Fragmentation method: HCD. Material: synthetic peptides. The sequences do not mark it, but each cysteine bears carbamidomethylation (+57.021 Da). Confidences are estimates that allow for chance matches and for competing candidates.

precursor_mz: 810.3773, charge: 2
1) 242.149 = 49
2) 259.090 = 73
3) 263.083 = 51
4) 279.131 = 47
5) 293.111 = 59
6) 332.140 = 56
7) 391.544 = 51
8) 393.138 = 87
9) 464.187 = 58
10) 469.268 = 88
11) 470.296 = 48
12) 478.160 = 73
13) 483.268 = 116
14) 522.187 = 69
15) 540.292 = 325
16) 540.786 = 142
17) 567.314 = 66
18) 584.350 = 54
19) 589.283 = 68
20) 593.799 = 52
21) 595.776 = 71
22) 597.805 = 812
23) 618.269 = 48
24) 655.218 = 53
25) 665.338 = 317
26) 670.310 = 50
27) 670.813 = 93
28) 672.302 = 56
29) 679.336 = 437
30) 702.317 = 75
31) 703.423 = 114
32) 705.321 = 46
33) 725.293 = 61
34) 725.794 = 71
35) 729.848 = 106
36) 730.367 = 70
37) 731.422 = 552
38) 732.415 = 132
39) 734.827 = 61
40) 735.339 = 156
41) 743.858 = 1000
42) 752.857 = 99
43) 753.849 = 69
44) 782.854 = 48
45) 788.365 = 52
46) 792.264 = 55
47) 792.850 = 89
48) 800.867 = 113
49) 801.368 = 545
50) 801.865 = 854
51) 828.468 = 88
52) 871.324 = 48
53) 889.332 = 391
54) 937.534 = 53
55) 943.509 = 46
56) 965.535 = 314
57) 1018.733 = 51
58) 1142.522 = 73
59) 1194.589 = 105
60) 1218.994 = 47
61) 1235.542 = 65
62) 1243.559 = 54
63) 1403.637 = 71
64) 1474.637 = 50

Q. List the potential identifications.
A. LSLRNFPHNDYED
ID confidence: very high

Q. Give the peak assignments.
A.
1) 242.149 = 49 unknown
2) 259.090 = 73 unknown
3) 263.083 = 51 y2
4) 279.131 = 47 unknown
5) 293.111 = 59 int YE
6) 332.140 = 56 unknown
7) 391.544 = 51 unknown
8) 393.138 = 87 int NDY
9) 464.187 = 58 int PHND
10) 469.268 = 88 unknown
11) 470.296 = 48 unknown
12) 478.160 = 73 unknown
13) 483.268 = 116 b8^2
14) 522.187 = 69 int NDYE
15) 540.292 = 325 b9^2
16) 540.786 = 142 unknown
17) 567.314 = 66 b5-17
18) 584.350 = 54 b5
19) 589.283 = 68 b10-17^2
20) 593.799 = 52 unknown
21) 595.776 = 71 unknown
22) 597.805 = 812 b10^2
23) 618.269 = 48 unknown
24) 655.218 = 53 y5
25) 665.338 = 317 unknown
26) 670.310 = 50 unknown
27) 670.813 = 93 b11-17^2
28) 672.302 = 56 unknown
29) 679.336 = 437 b11^2
30) 702.317 = 75 unknown
31) 703.423 = 114 a6
32) 705.321 = 46 unknown
33) 725.293 = 61 unknown
34) 725.794 = 71 unknown
35) 729.848 = 106 unknown
36) 730.367 = 70 unknown
37) 731.422 = 552 b6
38) 732.415 = 132 unknown
39) 734.827 = 61 unknown
40) 735.339 = 156 b12-17^2
41) 743.858 = 1000 b12^2
42) 752.857 = 99 unknown
43) 753.849 = 69 y12^2
44) 782.854 = 48 unknown
45) 788.365 = 52 unknown
46) 792.264 = 55 y6
47) 792.850 = 89 unknown
48) 800.867 = 113 unknown
49) 801.368 = 545 parent-18^2
50) 801.865 = 854 parent-17^2
51) 828.468 = 88 b7
52) 871.324 = 48 y7-18
53) 889.332 = 391 y7
54) 937.534 = 53 a8
55) 943.509 = 46 unknown
56) 965.535 = 314 b8
57) 1018.733 = 51 unknown
58) 1142.522 = 73 unknown
59) 1194.589 = 105 b10
60) 1218.994 = 47 unknown
61) 1235.542 = 65 unknown
62) 1243.559 = 54 unknown
63) 1403.637 = 71 unknown
64) 1474.637 = 50 unknown

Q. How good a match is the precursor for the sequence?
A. Compared with the calculated m/z (810.3761), the error amounts to +1.5 ppm.

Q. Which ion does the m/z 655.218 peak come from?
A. That peak, m/z 655.218, is y5: the last 5 residues (NDYED), charge 1+.

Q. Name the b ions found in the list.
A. b5, b6, b7, b8, b9, b10, b11 and b12.

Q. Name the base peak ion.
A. The signal at m/z 743.858 corresponds to b12^2, namely the first 12 residues (LSLRNFPHNDYE), charge 2+.